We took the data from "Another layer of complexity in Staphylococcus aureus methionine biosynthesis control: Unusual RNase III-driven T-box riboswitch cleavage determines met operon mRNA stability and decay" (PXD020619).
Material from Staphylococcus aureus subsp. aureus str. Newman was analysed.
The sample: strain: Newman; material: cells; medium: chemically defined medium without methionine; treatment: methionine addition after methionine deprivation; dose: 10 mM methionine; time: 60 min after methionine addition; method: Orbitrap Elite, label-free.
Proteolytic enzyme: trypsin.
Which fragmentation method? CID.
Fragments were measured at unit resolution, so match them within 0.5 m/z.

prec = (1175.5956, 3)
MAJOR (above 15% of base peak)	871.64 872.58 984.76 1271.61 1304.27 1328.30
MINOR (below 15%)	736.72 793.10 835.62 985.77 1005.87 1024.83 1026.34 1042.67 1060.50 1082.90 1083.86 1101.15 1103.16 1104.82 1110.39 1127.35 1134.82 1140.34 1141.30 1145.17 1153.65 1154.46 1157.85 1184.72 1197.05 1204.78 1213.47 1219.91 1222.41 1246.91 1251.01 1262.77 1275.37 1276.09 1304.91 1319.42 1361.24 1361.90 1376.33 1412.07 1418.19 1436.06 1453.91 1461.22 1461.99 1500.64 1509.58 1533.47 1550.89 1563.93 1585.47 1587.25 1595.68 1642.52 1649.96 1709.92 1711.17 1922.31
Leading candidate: [Carbamidomethyl]-KLNIPIVGIVDTNC[Carbamidomethyl]DPDEIDYVIPANDDAIR
Match probability: 0.45
Other possibilities: K[Carbamidomethyl]LNIPIVGIVDTNC[Carbamidomethyl]DPDEIDYVIPANDDAIR, probability 0.10; anything else, probability 0.45
Neutral mass: 3523.765 Da
Peak identities under the best match: 736.72 (b6), 835.62 (b7), 871.64 (y8), 872.58 (y8 isotope), 984.76 (y9), 985.77 (y9 isotope), 1005.87 (b9), 1026.34 (b18²⁺), 1082.90 (b19²⁺), 1083.86 (y10), 1103.16 (y19²⁺), 1104.82 (b10), 1140.34 (b20²⁺), 1153.65 (y20²⁺), 1219.91 (b11), 1246.91 (y11), 1271.61 (b22²⁺), 1361.90 (y12), 1376.33 (b24²⁺), 1412.07 (b25²⁺), 1500.64 (y27²⁺), 1709.92 (b15), 1922.31 (b17)